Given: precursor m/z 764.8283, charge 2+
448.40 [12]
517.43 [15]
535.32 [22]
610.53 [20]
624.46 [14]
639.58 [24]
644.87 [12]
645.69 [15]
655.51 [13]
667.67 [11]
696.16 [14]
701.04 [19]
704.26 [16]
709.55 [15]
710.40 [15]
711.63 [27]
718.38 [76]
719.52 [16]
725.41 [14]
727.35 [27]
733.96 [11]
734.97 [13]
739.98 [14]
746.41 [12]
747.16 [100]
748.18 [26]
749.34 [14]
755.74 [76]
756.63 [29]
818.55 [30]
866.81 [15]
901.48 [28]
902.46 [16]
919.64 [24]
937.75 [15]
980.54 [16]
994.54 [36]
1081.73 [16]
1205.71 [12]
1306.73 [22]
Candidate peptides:
1) AGMTSSPDATTGQTFG (good)
Molecular formula: C62H97N17O26S; Theoretical neutral mass: 1527.6511 Da; Backbone bonds with an ion: 6 of 15; Source protein: Zinc finger protein 148 (ZNF148, Q9UQR1); Residues: 779-794; Organism: Homo sapiens; Residues the ladder does not order: A1-S5, P7-A9, T11-Q13, F15-G16
Fragment assignments:
b5: 448.40
b6-H2O: 517.43
b6: 535.32
y6: 610.53
y7: 711.63
parent-H2O(2+): 755.74
b9: 818.55
b10-H2O: 901.48
b10-H2O isotope: 902.46
b10: 919.64
y10: 994.54
y11: 1081.73
b13: 1205.71
b14: 1306.73

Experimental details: The sample under study is from Homo sapiens. Cleavage enzyme: trypsin. The instrument was LTQ Orbitrap Velos, and the fragmentation method was CID. Fragments were measured at unit resolution, so match them within 0.5 m/z.